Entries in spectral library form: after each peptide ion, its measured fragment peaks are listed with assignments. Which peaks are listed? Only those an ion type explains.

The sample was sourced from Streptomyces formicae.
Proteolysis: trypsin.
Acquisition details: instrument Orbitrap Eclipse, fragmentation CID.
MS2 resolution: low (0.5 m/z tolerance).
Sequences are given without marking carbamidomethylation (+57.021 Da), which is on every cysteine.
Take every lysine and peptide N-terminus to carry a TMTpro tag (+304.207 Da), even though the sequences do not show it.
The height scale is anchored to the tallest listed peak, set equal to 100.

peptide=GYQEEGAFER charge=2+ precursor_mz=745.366
362.1/8 "b1";579.3/50 "y5";653.4/19 "b3";691.4/10 "y6-NH3";708.3/27 "y6";
736.4/100 "prec-H2O 2+";782.4/35 "b4";837.4/8 "y7";911.4/44 "b5";912.4/17 "b5 M+1";
965.5/9 "y8";968.4/8 "b6";1039.5/28 "b7";1128.5/8 "y9";1186.5/15 "b8";
1315.6/40 "b9"
Est. probability: 99%